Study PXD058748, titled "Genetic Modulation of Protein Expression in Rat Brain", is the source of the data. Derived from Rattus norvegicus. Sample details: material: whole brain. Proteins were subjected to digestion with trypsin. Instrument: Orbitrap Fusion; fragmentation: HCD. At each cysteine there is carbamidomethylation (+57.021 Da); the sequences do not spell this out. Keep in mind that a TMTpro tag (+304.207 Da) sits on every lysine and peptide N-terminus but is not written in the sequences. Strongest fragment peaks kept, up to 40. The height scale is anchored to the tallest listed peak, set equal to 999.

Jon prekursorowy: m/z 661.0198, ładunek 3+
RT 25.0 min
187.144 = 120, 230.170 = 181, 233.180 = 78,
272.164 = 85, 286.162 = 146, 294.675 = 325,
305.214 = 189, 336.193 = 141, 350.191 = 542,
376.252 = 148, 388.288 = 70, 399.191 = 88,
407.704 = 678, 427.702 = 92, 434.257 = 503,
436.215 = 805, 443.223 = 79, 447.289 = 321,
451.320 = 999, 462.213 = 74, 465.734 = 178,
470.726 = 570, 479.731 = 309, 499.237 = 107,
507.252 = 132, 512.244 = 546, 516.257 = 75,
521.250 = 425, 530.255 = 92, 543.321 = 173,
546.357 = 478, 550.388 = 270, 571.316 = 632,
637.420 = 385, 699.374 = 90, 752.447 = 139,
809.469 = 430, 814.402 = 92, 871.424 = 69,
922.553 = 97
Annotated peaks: 451.320: y1 +K, 550.388: y2 +V, 637.420: y3 +S, 752.447: y4 +D, 809.469: y5 +G, 922.553: y6 +L, 434.257: b1 +E, 571.316: b2 +H, 286.162: b2++, 699.374: b3 +Q, 350.191: b3++, 814.402: b4 +D, 407.704: b4++, 871.424: b5 +G, 436.215: b5++, 479.731: b6++ +S, 530.255: b7++ +T, 399.191: b4-NH3++, 427.702: b5-NH3++, 470.726: b6-H2O++, 521.250: b7-H2O++, 543.321: a2, 305.214: cleaved tag
Sequence: EHQDGSTLGDSVK
Certainty: 99%
Modifications: only the fixed ones
Chemical formula: C71[13C]14H139N19[15N]4O30
Theoretical neutral mass: 1980.0409 Da
Matched intensity: 71%
Backbone bonds with an ion: 12 of 12
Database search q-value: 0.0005
Measured neutral mass: 1980.038 Da
Stretches of unproven order: none